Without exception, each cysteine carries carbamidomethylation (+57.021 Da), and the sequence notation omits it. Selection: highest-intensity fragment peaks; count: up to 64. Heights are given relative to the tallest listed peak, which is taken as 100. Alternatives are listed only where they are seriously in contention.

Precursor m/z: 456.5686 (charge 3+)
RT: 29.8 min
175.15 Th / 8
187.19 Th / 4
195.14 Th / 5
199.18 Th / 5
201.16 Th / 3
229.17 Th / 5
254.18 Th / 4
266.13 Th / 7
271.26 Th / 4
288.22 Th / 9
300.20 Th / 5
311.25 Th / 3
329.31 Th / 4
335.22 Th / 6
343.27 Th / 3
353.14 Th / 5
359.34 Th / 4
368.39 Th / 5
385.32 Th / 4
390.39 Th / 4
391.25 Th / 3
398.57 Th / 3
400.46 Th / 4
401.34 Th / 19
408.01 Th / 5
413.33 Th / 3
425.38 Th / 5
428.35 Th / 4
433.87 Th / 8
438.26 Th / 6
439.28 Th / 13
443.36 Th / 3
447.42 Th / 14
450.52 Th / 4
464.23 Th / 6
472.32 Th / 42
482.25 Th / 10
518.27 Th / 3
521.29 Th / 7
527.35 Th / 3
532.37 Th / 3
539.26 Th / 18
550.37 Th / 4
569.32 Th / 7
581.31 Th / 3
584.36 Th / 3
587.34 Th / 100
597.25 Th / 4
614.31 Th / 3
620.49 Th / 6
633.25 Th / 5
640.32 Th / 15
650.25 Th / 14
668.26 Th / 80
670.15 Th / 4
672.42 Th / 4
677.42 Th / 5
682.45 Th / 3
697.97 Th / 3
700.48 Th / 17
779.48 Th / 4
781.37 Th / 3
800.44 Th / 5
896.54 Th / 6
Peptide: GHASEGEIDALIR 99%
PTMs: none; Error: -0.1 ppm; Share of listed intensity explained: 63%; Backbone bonds with an ion: 11 of 12
Fragment assignments: y1+ at 175.15; y2+ at 288.22; y3+ at 401.34; y4+ at 472.32; y5+ at 587.34; y6+ at 700.48; b2+ at 195.14; b3+ at 266.13; b4+ at 353.14; b5+ at 482.25; b6+ at 539.26; b7+ at 668.26; b8+ at 781.37; y5-H2O+ at 569.32; b5-H2O+ at 464.23; b7-H2O+ at 650.25; a7+ at 640.32

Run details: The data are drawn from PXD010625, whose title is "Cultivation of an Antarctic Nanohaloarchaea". The sample: run type: fraction series; organism: Candidatus Nanohaloarchaeum antarcticus with Halorubrum lacusprofundi (enrichment co-culture); material: cells (whole cell protein extract); extract: SDS-PAGE gel slice, in-gel trypsin digest; fraction: gel slice 95-175 kDa. Enzyme: trypsin. Instrument: Orbitrap Fusion Lumos. Fragment masses are of low resolution, good to about 0.5 m/z.